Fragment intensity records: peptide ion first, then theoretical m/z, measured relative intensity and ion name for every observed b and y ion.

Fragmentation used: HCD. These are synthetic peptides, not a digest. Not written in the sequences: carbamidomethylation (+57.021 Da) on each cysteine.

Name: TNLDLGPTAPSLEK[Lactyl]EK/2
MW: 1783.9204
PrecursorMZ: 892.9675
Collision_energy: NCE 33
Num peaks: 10
147.113 48 y(1)
216.098 18 b(2)
276.155 22 y(2)
329.182 23 b(3)
444.209 100 b(4)
557.293 26 b(5)
586.314 12 y(10)++
605.314 14 y(4)
614.314 14 b(6)
883.452 3 b(9)

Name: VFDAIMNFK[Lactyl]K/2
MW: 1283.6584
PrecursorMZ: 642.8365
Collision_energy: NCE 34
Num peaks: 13
147.113 15 y(1)
247.144 36 b(2)
347.229 65 y(2)
362.171 74 b(3)
433.208 21 b(4)
494.297 39 y(3)
546.292 3 b(5)
608.340 49 y(4)
739.381 98 y(5)
852.465 47 y(6)
923.502 45 y(7)
1038.529 100 y(8)
1185.597 22 y(9)

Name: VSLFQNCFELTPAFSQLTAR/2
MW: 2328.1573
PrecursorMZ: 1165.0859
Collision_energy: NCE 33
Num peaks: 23
175.119 8 y(1)
187.108 3 b(2)
246.156 3 y(2)
300.192 5 b(3)
347.204 7 y(3)
447.260 3 b(4)
460.288 4 y(4)
575.319 3 b(5)
588.346 3 y(5)
675.378 11 y(6)
689.362 3 b(6)
822.447 8 y(7)
849.392 2 b(7)
893.484 3 y(8)
990.537 100 y(9)
1091.584 47 y(10)
1125.503 1 b(9)
1204.668 32 y(11)
1333.711 28 y(12)
1480.779 23 y(13)
1640.810 16 y(14)
1754.853 18 y(15)
1882.912 4 y(16)

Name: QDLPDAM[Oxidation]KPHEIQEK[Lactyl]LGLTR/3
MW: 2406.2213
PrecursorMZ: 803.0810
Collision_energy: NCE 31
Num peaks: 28
175.119 81 y(1)
244.093 80 b(2)
276.167 4 y(2)
357.177 85 b(3)
446.272 23 y(4)
458.216 11 b(8)++
559.356 23 y(5)
565.332 2 y(9)++
640.294 5 b(6)
698.383 25 y(11)++
746.910 30 y(12)++
759.472 39 y(6)
760.364 2 b(13)++
787.329 13 b(7)
810.957 20 y(13)++
884.475 3 y(14)++
888.515 12 y(7)
919.993 25 y(15)++
977.507 35 y(16)++
981.485 46 b(16)++
1016.573 24 y(8)
1026.033 100 y(17)++
1066.538 3 b(18)++
1082.575 10 y(18)++
1129.658 16 y(9)
1140.089 7 y(19)++
1258.700 14 y(10)
1492.812 23 y(12)

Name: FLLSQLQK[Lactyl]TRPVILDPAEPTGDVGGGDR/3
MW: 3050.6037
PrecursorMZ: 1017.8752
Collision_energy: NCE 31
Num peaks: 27
175.119 9 y(1)
261.160 24 b(2)
374.244 6 b(3)
417.191 2 y(9)++
461.276 6 b(4)
465.717 19 y(10)++
560.279 20 y(6)
589.334 10 b(5)
614.284 21 y(13)++
675.306 5 y(7)
702.419 16 b(6)
732.327 16 y(8)
930.428 100 y(10)
960.992 11 y(19)++
1011.516 4 y(20)++
1059.470 6 y(11)
1111.574 19 y(21)++
1130.507 5 y(12)
1131.641 4 b(9)
1175.604 61 y(22)++
1227.560 85 y(13)
1232.146 11 y(23)++
1287.742 17 b(10)
1296.175 6 y(24)++
1396.233 5 y(26)++
1455.671 3 y(15)
1825.058 3 b(15)

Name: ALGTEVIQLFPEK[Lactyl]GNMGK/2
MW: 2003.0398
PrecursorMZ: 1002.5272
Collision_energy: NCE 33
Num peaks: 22
147.113 7 y(1)
185.128 8 b(2)
204.134 6 y(2)
242.150 13 b(3)
335.175 4 y(3)
343.198 5 b(4)
449.218 5 y(4)
472.240 10 b(5)
506.239 23 y(5)
571.309 14 b(6)
684.393 5 b(7)
706.355 25 y(6)
812.451 6 b(8)
835.398 5 y(7)
925.535 3 b(9)
932.451 100 y(8)
1079.519 50 y(9)
1192.603 20 y(10)
1320.662 13 y(11)
1433.746 18 y(12)
1532.814 5 y(13)
1661.857 2 y(14)